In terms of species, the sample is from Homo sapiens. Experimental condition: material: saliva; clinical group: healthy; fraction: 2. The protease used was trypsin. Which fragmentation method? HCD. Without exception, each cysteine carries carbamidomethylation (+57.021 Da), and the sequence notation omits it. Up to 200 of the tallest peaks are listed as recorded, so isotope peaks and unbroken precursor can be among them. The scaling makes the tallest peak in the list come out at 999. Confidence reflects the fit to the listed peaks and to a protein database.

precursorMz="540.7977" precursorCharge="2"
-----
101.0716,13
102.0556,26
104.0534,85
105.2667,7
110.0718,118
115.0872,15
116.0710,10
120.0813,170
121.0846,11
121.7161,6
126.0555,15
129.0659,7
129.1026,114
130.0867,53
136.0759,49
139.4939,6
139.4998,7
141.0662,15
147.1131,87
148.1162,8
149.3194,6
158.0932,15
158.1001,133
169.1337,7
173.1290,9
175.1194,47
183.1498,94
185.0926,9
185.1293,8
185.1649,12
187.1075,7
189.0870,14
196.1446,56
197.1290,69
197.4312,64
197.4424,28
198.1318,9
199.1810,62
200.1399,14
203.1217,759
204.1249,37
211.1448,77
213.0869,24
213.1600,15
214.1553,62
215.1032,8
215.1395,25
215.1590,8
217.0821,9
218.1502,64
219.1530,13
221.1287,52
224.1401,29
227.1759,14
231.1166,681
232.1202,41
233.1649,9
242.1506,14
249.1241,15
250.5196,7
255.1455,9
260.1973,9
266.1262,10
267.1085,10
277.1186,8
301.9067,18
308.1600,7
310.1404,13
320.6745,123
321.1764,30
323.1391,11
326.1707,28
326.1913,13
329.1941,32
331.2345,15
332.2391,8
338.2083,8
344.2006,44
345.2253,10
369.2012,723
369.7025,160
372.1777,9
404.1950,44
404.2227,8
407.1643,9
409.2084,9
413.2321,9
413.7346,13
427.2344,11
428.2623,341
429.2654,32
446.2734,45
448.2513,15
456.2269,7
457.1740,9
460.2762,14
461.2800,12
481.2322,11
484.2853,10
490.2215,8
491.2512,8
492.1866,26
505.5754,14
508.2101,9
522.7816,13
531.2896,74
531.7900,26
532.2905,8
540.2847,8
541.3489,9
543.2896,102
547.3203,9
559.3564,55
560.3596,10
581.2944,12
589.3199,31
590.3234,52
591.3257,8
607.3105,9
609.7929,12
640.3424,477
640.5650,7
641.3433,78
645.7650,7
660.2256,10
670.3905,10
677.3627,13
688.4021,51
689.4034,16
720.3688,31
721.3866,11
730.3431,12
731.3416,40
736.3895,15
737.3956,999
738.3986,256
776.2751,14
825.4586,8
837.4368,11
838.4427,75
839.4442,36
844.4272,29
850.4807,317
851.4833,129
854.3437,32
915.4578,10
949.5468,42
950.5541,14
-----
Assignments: nothing assigned
Possible identities: no peptide assigned
Observed mass: 1079.581 Da